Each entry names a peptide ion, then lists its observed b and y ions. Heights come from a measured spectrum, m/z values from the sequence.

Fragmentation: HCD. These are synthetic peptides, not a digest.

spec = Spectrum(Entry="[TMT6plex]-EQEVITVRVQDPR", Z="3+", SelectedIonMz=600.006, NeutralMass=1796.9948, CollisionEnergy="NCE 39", ms2=[(175.119,610,"y1"),(272.172,1000,"y2"),(359.213,90,"b1"),(487.271,80,"b2"),(592.845,30,"b8^2"),(616.314,210,"b3"),(706.409,20,"b10^2"),(715.382,170,"b4"),(763.922,60,"b11^2"),(812.449,20,"b12^2"),(828.466,70,"b5"),(929.514,30,"b6"),(1028.583,10,"b7")])

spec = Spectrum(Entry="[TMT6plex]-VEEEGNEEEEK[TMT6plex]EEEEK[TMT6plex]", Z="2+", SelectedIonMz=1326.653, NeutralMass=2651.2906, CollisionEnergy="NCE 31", ms2=[(329.239,420,"b1"),(376.276,730,"y1"),(458.281,560,"b2"),(505.318,510,"y2"),(634.361,500,"y3"),(716.366,1000,"b4"),(763.404,510,"y4"),(892.446,340,"y5"),(945.454,400,"b12^2"),(968.973,690,"y12^2"),(1016.473,340,"b7"),(1033.494,520,"y13^2"),(1098.016,390,"y14^2"),(1139.018,890,"b15^2"),(1145.516,460,"b8"),(1162.537,350,"y15^2"),(1378.747,500,"y7"),(1403.601,340,"b10")])

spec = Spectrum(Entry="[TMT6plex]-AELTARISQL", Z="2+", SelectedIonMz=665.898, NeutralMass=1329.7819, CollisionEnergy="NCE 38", ms2=[(132.102,58,"y1"),(260.160,163,"y2"),(301.207,628,"b1"),(347.193,140,"y3"),(430.250,918,"b2"),(436.264,849,"b6^2"),(460.277,35,"y4"),(492.806,93,"b7^2"),(536.322,209,"b8^2"),(543.334,616,"b3"),(600.351,674,"b9^2"),(616.378,116,"y5"),(644.382,1000,"b4"),(687.415,221,"y6"),(715.419,360,"b5"),(788.462,349,"y7"),(871.520,35,"b6"),(901.547,419,"y8"),(1030.589,407,"y9"),(1071.636,35,"b8")])

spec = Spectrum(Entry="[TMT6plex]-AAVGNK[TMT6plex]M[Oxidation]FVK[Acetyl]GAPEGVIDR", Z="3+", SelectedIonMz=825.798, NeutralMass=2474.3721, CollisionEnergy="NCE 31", ms2=[(175.119,1000,"y1"),(290.146,120,"y2"),(301.207,320,"b1"),(372.244,330,"b2"),(471.313,300,"b3"),(500.321,210,"b6^2"),(559.320,590,"y5"),(573.839,230,"b7^2"),(647.373,250,"b8^2"),(696.907,400,"b9^2"),(781.960,480,"b10^2"),(785.415,680,"y7"),(810.471,170,"b11^2"),(845.989,680,"b12^2"),(856.452,150,"y8"),(913.474,780,"y9"),(959.037,200,"b14^2"),(987.548,190,"b15^2"),(1003.041,120,"y16^2"),(1037.082,90,"b16^2"),(1083.579,570,"y10"),(1088.093,150,"y18^2"),(1151.137,390,"b18^2"),(1182.648,150,"y11"),(1329.716,140,"y12")])

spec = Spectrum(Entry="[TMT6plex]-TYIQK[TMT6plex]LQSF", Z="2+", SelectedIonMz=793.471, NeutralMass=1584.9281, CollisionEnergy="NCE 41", ms2=[(166.086,50,"y1"),(331.218,780,"b1"),(494.281,1000,"b2"),(546.834,450,"y7^2"),(603.387,220,"b6^2"),(607.365,750,"b3"),(667.416,240,"b7^2"),(710.932,40,"b8^2"),(735.424,770,"b4"),(851.519,260,"y5"),(979.577,250,"y6"),(1092.682,180,"b5"),(1255.725,130,"y8")])

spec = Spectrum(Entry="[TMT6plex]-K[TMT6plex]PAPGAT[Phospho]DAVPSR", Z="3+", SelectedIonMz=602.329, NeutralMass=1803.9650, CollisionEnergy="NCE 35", ms2=[(175.119,500,"y1"),(294.218,840,"b1^2"),(342.744,80,"b2^2"),(359.204,780,"y3"),(378.263,980,"b3^2"),(455.300,280,"b5^2"),(458.272,170,"y4"),(490.818,370,"b6^2"),(525.734,150,"y10^2"),(529.309,1000,"y5"),(581.325,220,"b7^2"),(587.428,450,"b1"),(638.839,400,"b8^2"),(644.336,420,"y6"),(674.357,280,"b9^2"),(723.892,290,"b10^2"),(755.518,210,"b3"),(1050.462,80,"y10")])

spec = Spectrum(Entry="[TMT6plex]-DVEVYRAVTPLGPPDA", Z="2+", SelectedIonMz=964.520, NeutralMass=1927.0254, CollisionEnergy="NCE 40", ms2=[(205.082,50,"y2"),(302.135,790,"y3"),(345.197,620,"b1"),(399.187,1000,"y4"),(444.266,200,"b2"),(456.209,170,"y5"),(573.308,590,"b3"),(581.327,80,"b8^2"),(631.851,120,"b9^2"),(666.346,130,"y7"),(672.377,470,"b4"),(680.377,50,"b10^2"),(736.919,140,"b11^2"),(765.430,200,"b12^2"),(813.956,80,"b13^2"),(835.440,220,"b5"),(919.996,80,"b15^2"),(991.541,100,"b6"),(1161.646,60,"b8"),(1256.663,30,"y12"),(1262.694,50,"b9"),(1355.732,80,"y13"),(1484.774,30,"y14"),(1529.853,90,"b12"),(1583.843,80,"y15")])

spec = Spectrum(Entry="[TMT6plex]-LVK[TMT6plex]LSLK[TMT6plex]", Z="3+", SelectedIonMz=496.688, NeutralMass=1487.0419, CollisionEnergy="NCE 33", ms2=[(343.254,750,"b1"),(376.276,330,"y1"),(400.294,1000,"b3^2"),(442.323,350,"b2"),(456.836,790,"b4^2"),(489.360,250,"y2"),(500.352,570,"b5^2"),(523.871,650,"y5^2"),(556.894,240,"b6^2"),(573.405,840,"y6^2"),(576.392,400,"y3"),(689.476,220,"y4")])

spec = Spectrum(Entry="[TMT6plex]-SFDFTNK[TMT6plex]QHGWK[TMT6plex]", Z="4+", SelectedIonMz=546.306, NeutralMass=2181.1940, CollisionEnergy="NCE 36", ms2=[(317.202,50,"b1"),(376.276,360,"y1"),(378.721,210,"y4^2"),(414.589,10,"y6^3"),(452.603,20,"y7^3"),(464.271,80,"b2"),(486.286,20,"y8^3"),(521.949,90,"b9^3"),(535.308,150,"y9^3"),(540.956,100,"b10^3"),(562.355,330,"y2"),(579.298,630,"b3"),(602.982,20,"b11^3"),(619.377,1000,"y3"),(621.380,90,"y6^2"),(622.674,20,"y11^3"),(649.861,410,"b7^2"),(678.401,90,"y7^2"),(713.890,600,"b8^2"),(726.366,230,"b4"),(728.925,60,"y8^2"),(756.435,210,"y4"),(782.420,40,"b9^2"),(802.459,20,"y9^2"),(810.930,20,"b10^2"),(827.414,80,"b5"),(859.973,10,"y10^2"),(884.494,20,"y5"),(933.507,20,"y11^2"),(941.457,40,"b6")])

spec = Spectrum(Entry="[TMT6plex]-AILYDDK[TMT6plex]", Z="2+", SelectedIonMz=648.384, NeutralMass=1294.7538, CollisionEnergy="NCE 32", ms2=[(301.207,680,"b1"),(376.276,1000,"y1"),(414.291,660,"b2"),(491.303,600,"y2"),(527.375,430,"b3"),(606.330,200,"y3"),(690.439,120,"b4"),(769.393,290,"y4"),(805.466,320,"b5"),(882.477,270,"y5"),(920.493,280,"b6"),(995.561,160,"y6")])